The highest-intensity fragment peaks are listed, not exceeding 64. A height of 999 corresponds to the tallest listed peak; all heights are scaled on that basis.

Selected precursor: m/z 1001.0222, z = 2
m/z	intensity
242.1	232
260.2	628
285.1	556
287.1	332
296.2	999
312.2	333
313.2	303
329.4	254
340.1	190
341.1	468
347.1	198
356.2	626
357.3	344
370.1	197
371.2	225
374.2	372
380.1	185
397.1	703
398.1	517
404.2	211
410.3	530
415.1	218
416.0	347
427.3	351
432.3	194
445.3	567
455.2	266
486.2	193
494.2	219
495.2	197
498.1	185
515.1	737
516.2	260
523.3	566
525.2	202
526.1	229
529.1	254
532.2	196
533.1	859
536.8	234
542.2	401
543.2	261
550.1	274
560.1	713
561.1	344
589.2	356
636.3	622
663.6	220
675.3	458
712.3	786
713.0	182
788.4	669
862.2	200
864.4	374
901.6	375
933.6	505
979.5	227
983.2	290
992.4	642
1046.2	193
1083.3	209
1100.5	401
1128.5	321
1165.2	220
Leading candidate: EGGNGYPK(+70.04)NIILDDANLK
ID confidence: 0.85
Matched intensity: 34%; Protein's organism: Bacillus subtilis; Observed mass: 2000.030 Da; Stretches of unproven order: E1-G5, Y6-K8, L12-D14, L17-K18
Assignments: b_6-H2O or y_5 = 560.1, b_5-H2O = 397.1, y_7 = 788.4, parent-H2O^2 = 992.4, y_2 = 260.2, y_3-H2O = 356.2, y_4 = 445.3, b_4-NH3 = 341.1, y_6 or b_7 = 675.3, b_10 = 1100.5, y_8 = 901.6, y_3 = 374.2, y_4-H2O = 427.3, y_10 = 1128.5, y_2-H2O = 242.1, b_9^2 = 494.2, b_5 = 415.1, b_4-H2O = 340.1

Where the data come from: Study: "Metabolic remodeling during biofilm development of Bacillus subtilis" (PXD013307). Sampled organism(s): Bacillus subtilis subsp. subtilis NCIB 3610 = ATCC 6051 = DSM 10. Sample conditions: strain: NCIB 3610; material: pellicle biofilm cells; time: 28 h. Protease: trypsin. The experiment used HCD for fragmentation. Expect fragment mass errors of up to 0.5 m/z.